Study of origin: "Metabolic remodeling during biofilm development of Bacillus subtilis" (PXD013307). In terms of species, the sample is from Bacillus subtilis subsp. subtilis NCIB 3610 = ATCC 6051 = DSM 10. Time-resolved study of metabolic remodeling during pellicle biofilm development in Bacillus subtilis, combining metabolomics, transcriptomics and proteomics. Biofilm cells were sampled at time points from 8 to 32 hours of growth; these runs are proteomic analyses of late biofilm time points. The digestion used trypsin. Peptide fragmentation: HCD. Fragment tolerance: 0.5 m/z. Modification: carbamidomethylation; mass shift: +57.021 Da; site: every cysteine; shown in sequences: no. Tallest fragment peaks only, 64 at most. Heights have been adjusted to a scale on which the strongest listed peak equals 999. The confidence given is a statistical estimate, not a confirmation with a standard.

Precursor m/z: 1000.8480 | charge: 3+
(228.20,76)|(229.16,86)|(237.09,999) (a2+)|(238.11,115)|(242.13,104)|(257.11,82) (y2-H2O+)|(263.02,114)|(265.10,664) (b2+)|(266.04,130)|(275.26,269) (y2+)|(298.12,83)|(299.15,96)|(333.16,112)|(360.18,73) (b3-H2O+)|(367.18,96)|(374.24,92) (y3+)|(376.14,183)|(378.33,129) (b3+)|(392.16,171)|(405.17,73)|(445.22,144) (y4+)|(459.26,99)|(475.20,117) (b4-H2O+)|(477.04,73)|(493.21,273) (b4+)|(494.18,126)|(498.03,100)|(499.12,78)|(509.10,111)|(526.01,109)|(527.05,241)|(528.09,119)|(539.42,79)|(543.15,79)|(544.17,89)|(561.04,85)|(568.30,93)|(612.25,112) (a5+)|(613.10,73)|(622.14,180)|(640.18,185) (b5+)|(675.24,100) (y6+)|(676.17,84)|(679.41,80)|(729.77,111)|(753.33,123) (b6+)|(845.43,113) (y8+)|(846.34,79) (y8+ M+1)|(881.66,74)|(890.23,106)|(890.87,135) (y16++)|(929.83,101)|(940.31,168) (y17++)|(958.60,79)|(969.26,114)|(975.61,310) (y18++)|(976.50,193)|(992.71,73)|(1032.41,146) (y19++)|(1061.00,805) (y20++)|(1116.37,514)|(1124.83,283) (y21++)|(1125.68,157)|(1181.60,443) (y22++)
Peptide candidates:
#1 TYLDFIQGIAVSNLGHCHEAVTEAVKK (99%)
PTMs: only the fixed ones; Mass error: +1.6 ppm; Share of listed intensity explained: 55%; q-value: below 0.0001; Protein's organism: Bacillus subtilis; Observed mass: 2999.522 Da; Residues the ladder does not order: T1-Y2, S12-E19, A20-V21, T22-E23